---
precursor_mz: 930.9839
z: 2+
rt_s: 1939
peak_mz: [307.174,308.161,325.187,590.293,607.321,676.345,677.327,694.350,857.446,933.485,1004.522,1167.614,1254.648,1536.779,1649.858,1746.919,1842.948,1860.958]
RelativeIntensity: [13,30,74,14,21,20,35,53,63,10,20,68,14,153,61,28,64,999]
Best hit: NPLPNASPGGVPNTEAIGR - 0.90
Elemental formula: C79H129N25O27 | Share of listed intensity explained: 96% | Bonds covered: 6 of 18 | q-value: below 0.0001 | Taxon: Caulobacter vibrioides | Stretches of unproven order: P4-A6, P8-V11, P12-R19
Annotation: 307.174 is b3-H2O, 308.161 is b3-NH3, 325.187 is b3, 590.293 is b6-NH3, 607.321 is b6, 676.345 is b7-H2O, 677.327 is b7-NH3, 694.350 is b7, 857.446 is y8, 1004.522 is b11, 1167.614 is y12, 1254.648 is y13, 1536.779 is y16, 1649.858 is y17, 1746.919 is y18, 1860.958 is prec

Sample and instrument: Sample species: Caulobacter vibrioides NA1000. Experimental condition: strain: NA1000; material: whole cells. Enzymatic digestion was performed using trypsin. Run on timsTOF Pro.